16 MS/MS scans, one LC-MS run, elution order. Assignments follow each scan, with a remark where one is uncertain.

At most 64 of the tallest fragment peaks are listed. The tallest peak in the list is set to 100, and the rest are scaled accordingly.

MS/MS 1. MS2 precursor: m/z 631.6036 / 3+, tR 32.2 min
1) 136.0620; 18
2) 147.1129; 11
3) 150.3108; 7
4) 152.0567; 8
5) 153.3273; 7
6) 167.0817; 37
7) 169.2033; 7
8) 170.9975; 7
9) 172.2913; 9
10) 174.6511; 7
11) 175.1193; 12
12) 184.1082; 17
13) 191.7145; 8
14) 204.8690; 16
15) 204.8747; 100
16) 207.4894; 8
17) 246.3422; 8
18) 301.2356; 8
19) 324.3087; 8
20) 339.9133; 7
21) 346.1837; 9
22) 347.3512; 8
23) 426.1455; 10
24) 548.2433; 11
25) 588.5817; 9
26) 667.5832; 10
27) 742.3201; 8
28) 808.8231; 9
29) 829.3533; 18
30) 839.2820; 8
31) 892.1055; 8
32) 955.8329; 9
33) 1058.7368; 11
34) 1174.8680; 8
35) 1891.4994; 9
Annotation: 175.1193 y1, 346.1837 y3, 548.2433 y5, 742.3201 y7, 829.3533 y8
Plausible peptides:
* QMNSAFQQESGHSDNGR - highly likely, 90%
Matched intensity: 13%
Precursor neutral mass: 1891.789 Da

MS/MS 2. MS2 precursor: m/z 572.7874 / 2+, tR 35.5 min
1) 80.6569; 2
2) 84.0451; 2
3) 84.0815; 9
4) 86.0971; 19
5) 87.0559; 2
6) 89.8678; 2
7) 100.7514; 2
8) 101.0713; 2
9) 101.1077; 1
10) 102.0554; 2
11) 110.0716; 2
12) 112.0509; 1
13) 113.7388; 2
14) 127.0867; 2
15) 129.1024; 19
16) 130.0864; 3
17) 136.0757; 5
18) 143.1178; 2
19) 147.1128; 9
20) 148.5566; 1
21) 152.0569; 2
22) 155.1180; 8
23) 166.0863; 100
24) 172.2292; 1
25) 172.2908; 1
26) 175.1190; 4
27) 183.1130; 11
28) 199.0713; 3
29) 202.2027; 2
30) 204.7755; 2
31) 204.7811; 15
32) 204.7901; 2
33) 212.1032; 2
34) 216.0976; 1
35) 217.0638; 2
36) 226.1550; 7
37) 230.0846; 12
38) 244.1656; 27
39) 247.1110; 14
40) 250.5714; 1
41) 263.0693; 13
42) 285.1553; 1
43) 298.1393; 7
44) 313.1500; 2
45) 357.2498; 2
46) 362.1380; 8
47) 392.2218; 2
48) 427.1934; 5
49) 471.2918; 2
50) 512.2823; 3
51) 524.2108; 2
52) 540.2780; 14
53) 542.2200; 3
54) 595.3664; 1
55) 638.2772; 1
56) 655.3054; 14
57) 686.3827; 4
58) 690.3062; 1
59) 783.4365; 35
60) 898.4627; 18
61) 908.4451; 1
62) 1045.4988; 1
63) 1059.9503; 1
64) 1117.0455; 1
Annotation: nothing assigned
Plausible peptides: none found
Precursor neutral mass: 1143.560 Da

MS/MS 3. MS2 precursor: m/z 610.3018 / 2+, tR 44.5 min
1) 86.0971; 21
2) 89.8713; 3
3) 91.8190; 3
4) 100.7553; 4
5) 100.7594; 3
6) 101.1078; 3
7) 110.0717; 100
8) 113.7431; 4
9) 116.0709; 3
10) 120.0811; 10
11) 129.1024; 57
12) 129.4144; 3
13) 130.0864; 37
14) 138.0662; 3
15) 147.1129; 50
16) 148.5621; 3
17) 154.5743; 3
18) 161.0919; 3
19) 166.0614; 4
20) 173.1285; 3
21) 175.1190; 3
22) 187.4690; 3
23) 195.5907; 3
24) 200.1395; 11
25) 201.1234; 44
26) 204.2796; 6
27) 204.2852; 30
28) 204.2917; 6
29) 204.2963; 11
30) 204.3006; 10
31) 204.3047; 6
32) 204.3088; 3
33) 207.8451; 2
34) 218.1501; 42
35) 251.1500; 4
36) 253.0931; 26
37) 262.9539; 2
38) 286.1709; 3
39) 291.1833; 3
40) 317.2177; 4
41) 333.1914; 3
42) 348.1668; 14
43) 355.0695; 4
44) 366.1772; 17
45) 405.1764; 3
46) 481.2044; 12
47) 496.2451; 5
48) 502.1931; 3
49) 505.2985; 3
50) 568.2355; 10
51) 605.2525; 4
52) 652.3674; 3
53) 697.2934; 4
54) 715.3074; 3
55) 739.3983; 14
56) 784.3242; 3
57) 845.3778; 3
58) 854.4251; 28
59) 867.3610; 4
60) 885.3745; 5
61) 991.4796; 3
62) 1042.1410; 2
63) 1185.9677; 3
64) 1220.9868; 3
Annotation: nothing assigned
Plausible peptides: no reliable match
Precursor neutral mass: 1218.589 Da

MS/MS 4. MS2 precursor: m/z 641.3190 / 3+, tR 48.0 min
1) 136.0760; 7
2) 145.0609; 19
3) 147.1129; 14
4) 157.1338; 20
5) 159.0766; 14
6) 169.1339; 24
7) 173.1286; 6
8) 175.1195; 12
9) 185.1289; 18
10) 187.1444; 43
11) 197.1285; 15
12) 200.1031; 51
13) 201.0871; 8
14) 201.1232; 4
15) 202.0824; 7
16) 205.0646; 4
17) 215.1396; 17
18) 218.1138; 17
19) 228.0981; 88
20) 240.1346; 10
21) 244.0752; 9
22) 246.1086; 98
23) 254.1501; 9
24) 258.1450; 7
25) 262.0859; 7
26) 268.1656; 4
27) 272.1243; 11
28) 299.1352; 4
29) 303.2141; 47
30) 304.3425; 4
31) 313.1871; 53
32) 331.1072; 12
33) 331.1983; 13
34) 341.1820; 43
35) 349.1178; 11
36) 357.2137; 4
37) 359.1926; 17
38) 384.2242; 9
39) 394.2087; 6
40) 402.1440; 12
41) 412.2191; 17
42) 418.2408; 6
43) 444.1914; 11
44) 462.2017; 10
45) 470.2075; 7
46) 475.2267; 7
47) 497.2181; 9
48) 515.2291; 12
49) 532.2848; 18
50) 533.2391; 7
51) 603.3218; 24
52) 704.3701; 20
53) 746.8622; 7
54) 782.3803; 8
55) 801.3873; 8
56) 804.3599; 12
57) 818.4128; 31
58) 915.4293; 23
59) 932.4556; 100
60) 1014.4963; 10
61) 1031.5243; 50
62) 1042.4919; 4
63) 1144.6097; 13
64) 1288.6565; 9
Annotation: nothing assigned
Plausible peptides: no confident match
Precursor neutral mass: 1920.935 Da

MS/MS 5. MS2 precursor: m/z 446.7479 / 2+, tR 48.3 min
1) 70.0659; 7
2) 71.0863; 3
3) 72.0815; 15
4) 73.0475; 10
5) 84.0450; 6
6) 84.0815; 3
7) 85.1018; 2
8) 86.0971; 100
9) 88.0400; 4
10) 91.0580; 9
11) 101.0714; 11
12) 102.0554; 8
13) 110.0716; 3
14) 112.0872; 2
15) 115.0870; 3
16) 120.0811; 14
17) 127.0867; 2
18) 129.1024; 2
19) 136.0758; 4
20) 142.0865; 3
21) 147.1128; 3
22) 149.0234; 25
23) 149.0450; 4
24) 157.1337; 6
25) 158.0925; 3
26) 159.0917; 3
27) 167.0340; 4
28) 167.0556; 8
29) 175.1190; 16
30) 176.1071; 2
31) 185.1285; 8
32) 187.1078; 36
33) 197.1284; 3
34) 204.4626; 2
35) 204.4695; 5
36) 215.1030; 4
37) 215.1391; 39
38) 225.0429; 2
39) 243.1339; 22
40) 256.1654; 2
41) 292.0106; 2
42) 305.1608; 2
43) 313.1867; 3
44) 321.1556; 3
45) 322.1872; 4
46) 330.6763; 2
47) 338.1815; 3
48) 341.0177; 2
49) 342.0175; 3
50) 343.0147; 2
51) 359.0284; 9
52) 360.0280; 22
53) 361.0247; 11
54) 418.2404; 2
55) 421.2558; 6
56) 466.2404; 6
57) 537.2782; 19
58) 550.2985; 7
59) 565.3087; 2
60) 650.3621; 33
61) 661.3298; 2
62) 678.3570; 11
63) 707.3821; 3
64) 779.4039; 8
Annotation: 175.1190 y1, 338.1815 y2, 466.2404 y3, 537.2782 y4, 650.3621 y5, 779.4039 y6, 243.1339 b2, 158.0925 y1-NH3, 321.1556 y2-NH3, 215.1391 a2, 157.1337 internal LA-CO, 185.1285 internal LA, 313.1867 internal LAQ, 84.0450 imm. E-H2O, 86.0971 imm. L/I, 101.0714 imm. Q, 102.0554 imm. E, 112.0872 imm. R-NH3, 136.0758 imm. Y
Plausible peptides:
* LELAQYR - highly likely, 95%
Matched intensity: 52%
Precursor neutral mass: 891.481 Da

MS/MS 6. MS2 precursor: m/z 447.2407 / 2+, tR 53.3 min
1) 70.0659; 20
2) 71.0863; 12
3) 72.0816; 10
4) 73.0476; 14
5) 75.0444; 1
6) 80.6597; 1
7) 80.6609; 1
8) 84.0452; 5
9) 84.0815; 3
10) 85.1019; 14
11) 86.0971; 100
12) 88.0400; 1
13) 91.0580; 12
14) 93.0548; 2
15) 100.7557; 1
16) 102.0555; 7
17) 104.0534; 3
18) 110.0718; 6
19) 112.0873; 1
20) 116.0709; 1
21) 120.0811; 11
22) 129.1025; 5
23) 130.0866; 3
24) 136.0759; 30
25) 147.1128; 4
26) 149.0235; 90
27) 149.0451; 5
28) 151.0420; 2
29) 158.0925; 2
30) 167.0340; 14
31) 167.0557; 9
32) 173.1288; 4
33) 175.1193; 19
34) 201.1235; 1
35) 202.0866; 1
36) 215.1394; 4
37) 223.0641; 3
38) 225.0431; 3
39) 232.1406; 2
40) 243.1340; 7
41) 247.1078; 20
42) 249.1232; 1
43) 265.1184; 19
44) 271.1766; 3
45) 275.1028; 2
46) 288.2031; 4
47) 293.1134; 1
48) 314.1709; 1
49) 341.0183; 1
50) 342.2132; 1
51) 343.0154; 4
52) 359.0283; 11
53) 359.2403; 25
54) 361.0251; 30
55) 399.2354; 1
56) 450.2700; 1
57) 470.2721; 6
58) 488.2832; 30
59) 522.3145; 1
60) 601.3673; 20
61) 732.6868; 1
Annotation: 175.1193 y1, 288.2031 y2, 359.2403 y3, 488.2832 y4, 601.3673 y5, 293.1134 b2, 158.0925 y1-NH3, 271.1766 y2-NH3, 342.2132 y3-NH3, 470.2721 y4-H2O, 275.1028 b2-H2O, 102.0555 a1, 265.1184 a2, 215.1394 internal LE-CO, 243.1340 internal LE, 314.1709 internal LEA, 84.0452 imm. E-H2O, 86.0971 imm. L/I, 112.0873 imm. R-NH3, 136.0759 imm. Y
Plausible peptides:
* EYLEALR - highly likely, 90%
Matched intensity: 47%
Precursor neutral mass: 892.467 Da

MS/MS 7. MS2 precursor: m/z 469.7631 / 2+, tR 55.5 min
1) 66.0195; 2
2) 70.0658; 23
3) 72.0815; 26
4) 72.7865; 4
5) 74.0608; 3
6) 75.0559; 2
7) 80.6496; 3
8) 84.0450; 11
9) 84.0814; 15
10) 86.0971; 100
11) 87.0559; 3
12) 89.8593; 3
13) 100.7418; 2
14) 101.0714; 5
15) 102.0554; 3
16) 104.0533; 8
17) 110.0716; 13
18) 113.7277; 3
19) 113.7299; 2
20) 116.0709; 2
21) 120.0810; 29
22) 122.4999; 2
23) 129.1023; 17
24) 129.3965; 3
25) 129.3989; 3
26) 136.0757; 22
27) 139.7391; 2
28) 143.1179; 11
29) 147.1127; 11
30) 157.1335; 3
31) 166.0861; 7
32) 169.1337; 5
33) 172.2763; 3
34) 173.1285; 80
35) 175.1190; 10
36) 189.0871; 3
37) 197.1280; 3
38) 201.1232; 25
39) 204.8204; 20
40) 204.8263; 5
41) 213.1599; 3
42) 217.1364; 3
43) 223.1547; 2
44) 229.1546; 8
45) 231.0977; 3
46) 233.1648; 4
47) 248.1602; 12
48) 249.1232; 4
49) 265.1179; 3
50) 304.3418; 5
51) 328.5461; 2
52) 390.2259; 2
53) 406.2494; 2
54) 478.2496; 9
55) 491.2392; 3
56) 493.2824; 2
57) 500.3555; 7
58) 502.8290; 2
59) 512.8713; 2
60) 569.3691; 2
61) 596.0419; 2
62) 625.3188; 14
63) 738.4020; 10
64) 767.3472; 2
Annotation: 147.1127 y1, 248.1602 y2, 478.2496 y4, 625.3188 y5, 738.4020 y6, 201.1232 b2, 129.1023 y1-H2O, 173.1285 a2, 231.0977 internal TE, 249.1232 internal FT, 74.0608 imm. T, 84.0450 imm. E-H2O, 84.0814 imm. K-NH3, 86.0971 imm. L/I, 102.0554 imm. E, 120.0810 imm. F
Plausible peptides:
* SLIFTETK - more likely than not, 75%
Precursor neutral mass: 937.512 Da

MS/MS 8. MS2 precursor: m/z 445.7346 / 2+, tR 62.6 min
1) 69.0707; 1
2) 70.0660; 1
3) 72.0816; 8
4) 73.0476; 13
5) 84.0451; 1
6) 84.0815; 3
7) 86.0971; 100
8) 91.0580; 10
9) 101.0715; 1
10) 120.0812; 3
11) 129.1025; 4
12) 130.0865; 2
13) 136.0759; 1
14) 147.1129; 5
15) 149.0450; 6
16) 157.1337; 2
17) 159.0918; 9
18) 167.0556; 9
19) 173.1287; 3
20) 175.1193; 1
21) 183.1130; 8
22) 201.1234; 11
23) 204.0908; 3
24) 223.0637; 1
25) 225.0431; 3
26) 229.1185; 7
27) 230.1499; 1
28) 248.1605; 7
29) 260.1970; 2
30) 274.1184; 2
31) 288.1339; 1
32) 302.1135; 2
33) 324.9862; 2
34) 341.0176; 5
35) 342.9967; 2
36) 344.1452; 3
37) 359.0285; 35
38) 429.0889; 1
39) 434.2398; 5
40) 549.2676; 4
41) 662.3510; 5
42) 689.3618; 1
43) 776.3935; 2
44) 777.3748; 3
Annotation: 147.1129 y1, 248.1605 y2, 434.2398 y3, 549.2676 y4, 662.3510 y5, 777.3748 y6, 229.1185 b2, 129.1025 y1-H2O, 130.0865 y1-NH3, 230.1499 y2-H2O, 201.1234 a2, 274.1184 internal DW-CO, 288.1339 internal WT, 302.1135 internal DW, 344.1452 internal DID, 84.0815 imm. K-NH3, 86.0971 imm. L/I, 159.0918 imm. W
Plausible peptides:
* LDIDWTK - highly likely, 95%
Matched intensity: 58%
Precursor neutral mass: 889.455 Da

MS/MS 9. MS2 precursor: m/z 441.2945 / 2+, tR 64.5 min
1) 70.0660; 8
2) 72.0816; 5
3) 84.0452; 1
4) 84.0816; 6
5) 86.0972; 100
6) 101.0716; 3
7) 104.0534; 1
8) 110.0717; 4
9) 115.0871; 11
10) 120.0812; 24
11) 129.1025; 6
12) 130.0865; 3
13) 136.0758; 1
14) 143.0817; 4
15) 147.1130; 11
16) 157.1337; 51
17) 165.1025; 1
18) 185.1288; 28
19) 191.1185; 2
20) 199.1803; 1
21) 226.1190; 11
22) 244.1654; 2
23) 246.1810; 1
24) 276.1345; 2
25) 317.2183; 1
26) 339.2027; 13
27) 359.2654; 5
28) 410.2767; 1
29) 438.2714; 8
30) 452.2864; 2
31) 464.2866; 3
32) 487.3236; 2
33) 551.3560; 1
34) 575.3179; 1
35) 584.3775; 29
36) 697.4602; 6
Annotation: 147.1130 y1, 246.1810 y2, 359.2654 y3, 487.3236 y4, 244.1654 y4(2+), 584.3775 y5, 697.4602 y6, 185.1288 b2, 129.1025 y1-H2O, 130.0865 y1-NH3, 157.1337 a2, 226.1190 internal PQ, 339.2027 internal IPQ, 438.2714 internal PQLV, 452.2864 internal IIPQ, 70.0660 imm. P, 72.0816 imm. V, 84.0452 imm. Q-NH3, 84.0816 imm. K-NH3, 86.0972 imm. L/I, 101.0716 imm. Q
Plausible peptides:
* AIIPQLVK - highly likely, 95%
Matched intensity: 83%
Precursor neutral mass: 880.574 Da

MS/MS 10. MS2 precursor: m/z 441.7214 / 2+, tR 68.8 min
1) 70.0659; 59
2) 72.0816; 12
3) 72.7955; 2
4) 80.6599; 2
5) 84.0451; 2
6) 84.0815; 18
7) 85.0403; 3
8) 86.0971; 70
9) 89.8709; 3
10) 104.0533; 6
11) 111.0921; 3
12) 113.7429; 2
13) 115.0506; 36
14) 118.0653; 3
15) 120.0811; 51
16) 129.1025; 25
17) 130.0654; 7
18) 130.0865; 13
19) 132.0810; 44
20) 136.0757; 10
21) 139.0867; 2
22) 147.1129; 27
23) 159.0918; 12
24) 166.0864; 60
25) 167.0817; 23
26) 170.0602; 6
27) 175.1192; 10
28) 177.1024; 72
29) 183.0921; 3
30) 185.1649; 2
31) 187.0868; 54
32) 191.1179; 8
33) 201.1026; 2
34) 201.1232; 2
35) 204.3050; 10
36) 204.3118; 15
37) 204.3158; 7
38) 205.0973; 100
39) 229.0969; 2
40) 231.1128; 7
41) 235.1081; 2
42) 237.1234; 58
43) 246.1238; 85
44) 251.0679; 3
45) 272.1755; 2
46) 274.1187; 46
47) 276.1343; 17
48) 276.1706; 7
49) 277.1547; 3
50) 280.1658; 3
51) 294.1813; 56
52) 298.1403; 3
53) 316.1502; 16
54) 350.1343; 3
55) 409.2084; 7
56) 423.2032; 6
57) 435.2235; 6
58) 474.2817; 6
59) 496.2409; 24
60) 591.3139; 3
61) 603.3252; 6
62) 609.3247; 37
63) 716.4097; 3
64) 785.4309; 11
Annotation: 147.1129 y1, 294.1813 y2, 409.2084 y3, 496.2409 y4, 609.3247 y5, 274.1187 b2, 129.1025 y1-H2O, 130.0865 y1-NH3, 276.1706 y2-H2O, 277.1547 y2-NH3, 591.3139 y5-H2O, 246.1238 a2, 298.1403 internal ISD-H2O, 316.1502 internal ISD, 350.1343 internal SDF, 84.0815 imm. K-NH3, 86.0971 imm. L/I, 120.0811 imm. F, 159.0918 imm. W
Plausible peptides:
* SWISDFK - highly likely, 90%
Matched intensity: 42%
Precursor neutral mass: 881.428 Da

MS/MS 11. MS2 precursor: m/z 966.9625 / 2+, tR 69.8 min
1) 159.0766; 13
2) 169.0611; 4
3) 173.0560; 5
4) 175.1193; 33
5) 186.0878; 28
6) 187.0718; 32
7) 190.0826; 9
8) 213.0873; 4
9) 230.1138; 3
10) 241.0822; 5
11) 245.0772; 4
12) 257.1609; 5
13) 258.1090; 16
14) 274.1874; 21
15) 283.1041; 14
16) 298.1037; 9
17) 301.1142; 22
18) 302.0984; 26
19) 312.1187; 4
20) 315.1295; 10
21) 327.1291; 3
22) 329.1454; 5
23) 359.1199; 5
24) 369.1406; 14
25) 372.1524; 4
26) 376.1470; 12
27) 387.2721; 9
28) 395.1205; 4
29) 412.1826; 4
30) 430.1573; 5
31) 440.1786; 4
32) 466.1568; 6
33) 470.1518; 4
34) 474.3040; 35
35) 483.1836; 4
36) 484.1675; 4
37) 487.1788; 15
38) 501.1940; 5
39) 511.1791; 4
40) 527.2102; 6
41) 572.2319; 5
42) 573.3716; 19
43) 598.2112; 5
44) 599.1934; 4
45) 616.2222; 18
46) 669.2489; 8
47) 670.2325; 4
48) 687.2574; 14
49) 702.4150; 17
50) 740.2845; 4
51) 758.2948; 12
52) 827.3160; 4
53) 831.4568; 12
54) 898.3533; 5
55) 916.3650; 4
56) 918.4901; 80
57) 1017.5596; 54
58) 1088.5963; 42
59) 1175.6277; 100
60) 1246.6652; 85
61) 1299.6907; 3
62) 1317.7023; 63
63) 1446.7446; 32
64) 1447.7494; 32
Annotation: nothing assigned
Plausible peptides: no confident match
Precursor neutral mass: 1931.910 Da

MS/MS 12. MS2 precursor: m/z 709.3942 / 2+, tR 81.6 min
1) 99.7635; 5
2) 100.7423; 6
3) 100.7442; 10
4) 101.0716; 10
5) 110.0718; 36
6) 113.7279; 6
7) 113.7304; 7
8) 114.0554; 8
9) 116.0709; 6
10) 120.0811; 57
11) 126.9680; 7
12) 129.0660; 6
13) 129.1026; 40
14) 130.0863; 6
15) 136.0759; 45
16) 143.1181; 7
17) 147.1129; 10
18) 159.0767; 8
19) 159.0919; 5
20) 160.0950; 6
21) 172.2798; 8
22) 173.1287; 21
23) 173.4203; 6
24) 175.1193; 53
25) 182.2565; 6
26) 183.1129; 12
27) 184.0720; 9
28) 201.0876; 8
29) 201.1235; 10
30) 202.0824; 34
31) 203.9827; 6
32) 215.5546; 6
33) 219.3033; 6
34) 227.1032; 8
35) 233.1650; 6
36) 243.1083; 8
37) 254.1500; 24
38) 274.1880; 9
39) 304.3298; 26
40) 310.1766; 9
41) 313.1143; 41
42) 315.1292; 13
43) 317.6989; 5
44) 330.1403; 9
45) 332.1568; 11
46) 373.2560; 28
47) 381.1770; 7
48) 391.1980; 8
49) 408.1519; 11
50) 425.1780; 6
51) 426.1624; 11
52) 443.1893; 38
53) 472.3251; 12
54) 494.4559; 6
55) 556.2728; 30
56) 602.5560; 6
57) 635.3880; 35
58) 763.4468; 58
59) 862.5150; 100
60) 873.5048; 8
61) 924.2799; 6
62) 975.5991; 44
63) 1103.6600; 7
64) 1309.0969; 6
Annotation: nothing assigned
Plausible peptides: no peptide assigned
Precursor neutral mass: 1416.774 Da

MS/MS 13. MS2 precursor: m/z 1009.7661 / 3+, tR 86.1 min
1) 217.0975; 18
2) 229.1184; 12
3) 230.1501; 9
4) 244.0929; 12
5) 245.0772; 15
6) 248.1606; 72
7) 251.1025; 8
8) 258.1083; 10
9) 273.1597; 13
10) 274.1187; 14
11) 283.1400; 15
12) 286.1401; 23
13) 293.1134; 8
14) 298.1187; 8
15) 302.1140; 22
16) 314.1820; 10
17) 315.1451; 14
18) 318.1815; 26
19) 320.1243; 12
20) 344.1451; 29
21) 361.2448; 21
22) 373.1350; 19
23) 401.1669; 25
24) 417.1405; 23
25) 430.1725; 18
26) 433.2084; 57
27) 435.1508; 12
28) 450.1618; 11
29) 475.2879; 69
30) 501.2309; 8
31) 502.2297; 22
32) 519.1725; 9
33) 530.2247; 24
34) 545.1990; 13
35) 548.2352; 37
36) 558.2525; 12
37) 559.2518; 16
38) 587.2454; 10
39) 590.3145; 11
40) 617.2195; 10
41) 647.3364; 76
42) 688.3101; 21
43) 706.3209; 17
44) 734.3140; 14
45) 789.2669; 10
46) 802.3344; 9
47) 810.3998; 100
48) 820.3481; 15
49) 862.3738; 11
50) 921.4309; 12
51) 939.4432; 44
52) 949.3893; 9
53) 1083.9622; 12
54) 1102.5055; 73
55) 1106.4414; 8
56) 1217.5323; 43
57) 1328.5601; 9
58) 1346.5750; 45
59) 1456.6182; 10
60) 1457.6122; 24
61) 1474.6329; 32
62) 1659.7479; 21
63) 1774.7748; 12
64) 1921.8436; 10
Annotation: nothing assigned
Plausible peptides: no reliable match
Precursor neutral mass: 3026.276 Da

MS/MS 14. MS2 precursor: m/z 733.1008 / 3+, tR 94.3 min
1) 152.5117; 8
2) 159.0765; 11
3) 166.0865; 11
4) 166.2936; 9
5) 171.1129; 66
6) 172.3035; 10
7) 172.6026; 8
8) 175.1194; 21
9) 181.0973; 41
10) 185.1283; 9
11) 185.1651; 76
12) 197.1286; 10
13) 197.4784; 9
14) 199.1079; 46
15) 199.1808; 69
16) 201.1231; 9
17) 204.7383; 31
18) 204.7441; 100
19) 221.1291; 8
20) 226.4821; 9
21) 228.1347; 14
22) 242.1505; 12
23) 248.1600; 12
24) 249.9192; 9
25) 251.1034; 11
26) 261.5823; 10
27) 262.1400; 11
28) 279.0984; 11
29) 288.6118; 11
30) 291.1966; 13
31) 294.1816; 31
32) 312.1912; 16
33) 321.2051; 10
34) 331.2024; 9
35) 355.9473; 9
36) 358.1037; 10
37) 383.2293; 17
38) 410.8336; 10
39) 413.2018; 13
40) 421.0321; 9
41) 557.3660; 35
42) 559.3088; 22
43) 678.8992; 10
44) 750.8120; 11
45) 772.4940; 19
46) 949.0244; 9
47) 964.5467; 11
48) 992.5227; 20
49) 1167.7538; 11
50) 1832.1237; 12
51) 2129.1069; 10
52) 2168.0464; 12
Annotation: nothing assigned
Plausible peptides: unassigned
Precursor neutral mass: 2196.281 Da

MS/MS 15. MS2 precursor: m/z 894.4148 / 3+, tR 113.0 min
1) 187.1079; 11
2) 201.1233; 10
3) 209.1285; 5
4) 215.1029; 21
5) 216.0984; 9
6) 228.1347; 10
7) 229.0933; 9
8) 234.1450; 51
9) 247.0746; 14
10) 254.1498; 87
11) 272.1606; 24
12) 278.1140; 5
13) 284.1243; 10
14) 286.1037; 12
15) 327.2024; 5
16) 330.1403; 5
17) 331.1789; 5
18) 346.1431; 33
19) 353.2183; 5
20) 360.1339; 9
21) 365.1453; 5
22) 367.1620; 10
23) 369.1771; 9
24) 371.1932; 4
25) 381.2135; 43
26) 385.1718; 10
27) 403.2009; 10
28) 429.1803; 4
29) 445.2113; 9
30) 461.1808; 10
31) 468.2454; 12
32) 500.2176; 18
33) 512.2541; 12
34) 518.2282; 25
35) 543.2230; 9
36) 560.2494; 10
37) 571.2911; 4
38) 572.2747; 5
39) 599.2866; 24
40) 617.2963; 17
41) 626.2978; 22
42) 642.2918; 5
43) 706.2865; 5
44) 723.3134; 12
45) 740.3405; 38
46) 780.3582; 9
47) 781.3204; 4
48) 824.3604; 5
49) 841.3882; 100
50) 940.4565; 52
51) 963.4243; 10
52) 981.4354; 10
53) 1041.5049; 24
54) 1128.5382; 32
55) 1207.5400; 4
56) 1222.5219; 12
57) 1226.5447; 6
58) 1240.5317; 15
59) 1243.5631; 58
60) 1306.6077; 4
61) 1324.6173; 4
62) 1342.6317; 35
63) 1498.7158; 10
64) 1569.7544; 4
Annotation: nothing assigned
Plausible peptides: none found
Precursor neutral mass: 2680.223 Da

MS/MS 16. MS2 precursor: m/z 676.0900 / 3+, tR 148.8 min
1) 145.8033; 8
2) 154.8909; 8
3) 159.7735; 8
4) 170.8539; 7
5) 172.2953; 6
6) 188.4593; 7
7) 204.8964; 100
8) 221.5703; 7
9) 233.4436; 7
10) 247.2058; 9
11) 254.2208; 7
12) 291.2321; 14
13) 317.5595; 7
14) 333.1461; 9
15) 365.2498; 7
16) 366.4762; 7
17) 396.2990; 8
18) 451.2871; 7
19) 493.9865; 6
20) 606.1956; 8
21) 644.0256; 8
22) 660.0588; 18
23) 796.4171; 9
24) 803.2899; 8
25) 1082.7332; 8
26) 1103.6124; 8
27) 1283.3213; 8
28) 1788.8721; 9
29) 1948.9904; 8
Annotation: 365.2498 y6(2+)
Plausible peptides:
* TLHLQIPGLVGAPKQVKVK - about even, 40%
Precursor neutral mass: 2025.248 Da

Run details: Digestion enzyme: trypsin. Instrument: Q Exactive.